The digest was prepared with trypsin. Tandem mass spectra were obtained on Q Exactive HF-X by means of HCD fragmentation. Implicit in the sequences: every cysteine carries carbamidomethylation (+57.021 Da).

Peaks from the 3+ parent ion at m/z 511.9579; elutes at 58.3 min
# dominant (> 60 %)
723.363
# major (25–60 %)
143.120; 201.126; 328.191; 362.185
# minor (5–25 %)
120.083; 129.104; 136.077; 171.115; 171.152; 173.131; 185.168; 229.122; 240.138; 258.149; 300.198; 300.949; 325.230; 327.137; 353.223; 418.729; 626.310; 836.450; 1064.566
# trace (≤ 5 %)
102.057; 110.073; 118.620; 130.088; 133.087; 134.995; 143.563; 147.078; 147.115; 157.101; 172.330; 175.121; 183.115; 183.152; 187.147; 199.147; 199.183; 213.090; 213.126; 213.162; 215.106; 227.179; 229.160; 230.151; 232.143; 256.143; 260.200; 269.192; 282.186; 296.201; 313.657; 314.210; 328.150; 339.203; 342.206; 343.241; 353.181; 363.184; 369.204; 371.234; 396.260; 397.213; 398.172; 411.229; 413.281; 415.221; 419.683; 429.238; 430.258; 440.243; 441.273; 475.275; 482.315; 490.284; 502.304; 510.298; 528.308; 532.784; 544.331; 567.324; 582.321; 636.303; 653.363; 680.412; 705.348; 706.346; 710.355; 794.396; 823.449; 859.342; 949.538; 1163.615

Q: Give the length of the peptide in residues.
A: Its length is 15 residues.

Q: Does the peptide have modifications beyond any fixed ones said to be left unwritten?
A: Nope.

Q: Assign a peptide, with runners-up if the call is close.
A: GLSLVDLLPDAAHGR
Posterior probability: 0.99

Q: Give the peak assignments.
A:
- y1, 175.121
- y2, 232.143
- y3, 369.204
- y4, 440.243
- y5^2, 256.143
- y6, 626.310
- y6^2, 313.657
- y7, 723.363
- y7^2, 362.185
- y8, 836.450
- y8^2, 418.729
- y9, 949.538
- y9^2, 475.275
- y10, 1064.566
- y10^2, 532.784
- y11^2, 582.321
- b2, 171.115
- b3, 258.149
- b4, 371.234
- y7-18, 705.348
- y7-18^2, 353.181
- b3-18, 240.138
- b4-18, 353.223
- b6-18, 567.324
- b7-18, 680.412
- a2, 143.120
- a3, 230.151
- a4, 343.241
- int LS-28, 173.131
- int LS-18, 183.115
- int LV-28, 185.168
- int LL-28, 199.183
- int LS, 201.126
- int PD, 213.090
- int LV, 213.162
- int VD, 215.106
- int LL, 227.179
- int DL, 229.122
- int SLV-18, 282.186
- int LSL-18, 296.201
- int SLV, 300.198
- int LSL, 314.210
- int LVD, 328.191
- int DLL, 342.206
- int LPDA, 397.213
- int LSLV, 413.281
- int SLVD, 415.221
- Imm-H, 110.073

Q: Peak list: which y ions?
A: y1, y2, y3, y4, y5, y6, y7, y8, y9, y10 and y11.

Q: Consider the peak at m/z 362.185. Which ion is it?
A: The signal at m/z 362.185 is annotated y7^2: the last 7 residues (PDAAHGR), charge 2+.

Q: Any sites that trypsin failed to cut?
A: None.

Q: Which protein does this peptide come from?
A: 6-phospho-beta-glucosidase (CNY62_04775, A0A1D2KK68, Brochothrix thermosphacta), residues 30 to 44; the same sequence is also encoded elsewhere (other genes: 1).